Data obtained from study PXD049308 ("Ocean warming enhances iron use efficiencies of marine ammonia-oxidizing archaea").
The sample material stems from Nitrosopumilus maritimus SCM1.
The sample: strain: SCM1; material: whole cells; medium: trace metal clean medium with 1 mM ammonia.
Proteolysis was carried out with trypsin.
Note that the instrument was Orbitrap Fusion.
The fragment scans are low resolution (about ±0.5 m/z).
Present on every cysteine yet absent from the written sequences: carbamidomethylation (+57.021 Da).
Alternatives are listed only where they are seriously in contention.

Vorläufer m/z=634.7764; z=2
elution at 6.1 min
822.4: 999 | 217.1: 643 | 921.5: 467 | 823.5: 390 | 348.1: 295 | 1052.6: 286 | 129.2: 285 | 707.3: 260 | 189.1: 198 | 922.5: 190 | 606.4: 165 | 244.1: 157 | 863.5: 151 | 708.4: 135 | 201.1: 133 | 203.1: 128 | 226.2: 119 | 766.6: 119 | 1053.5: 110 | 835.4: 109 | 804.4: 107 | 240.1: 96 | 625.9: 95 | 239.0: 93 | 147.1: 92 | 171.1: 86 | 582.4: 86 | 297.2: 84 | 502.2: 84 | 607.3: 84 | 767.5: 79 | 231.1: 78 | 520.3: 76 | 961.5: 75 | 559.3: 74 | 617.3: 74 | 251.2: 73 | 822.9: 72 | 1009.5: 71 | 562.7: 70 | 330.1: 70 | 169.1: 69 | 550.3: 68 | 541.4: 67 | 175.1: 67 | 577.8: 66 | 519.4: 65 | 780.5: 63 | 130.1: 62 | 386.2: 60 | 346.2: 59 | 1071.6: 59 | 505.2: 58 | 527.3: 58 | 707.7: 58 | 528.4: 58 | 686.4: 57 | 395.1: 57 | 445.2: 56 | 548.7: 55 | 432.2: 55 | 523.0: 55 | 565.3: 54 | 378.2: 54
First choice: SEMVDTSQSER
Confidence: firm
Mods: none; Chemical formula: C48H81N15O23S; Error: +2.5 ppm; Backbone bonds with an ion: 7 of 10; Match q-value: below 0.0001; Protein: HTH marR-type domain-containing protein (Nmar_1797, A9A3Z3); Location: 39-49; Protein's organism: Nitrosopumilus maritimus; Observed mass: 1267.538 Da; Order not fixed by the main ion series: S1-E2, Q8-E10
Fragment matches:
y7	822.4
b2	217.1
y8	921.5
b3	348.1
y9	1052.6
y6	707.3
a2	189.1
y8 isotope	922.5
y5	606.4
y9 isotope	1053.5
y7-H2O	804.4
prec-H2O^2+	625.9
y10-H2O^2+	582.4
y4-NH3	502.2
y5 isotope	607.3
b3-H2O	330.1
y1	175.1
y4	519.4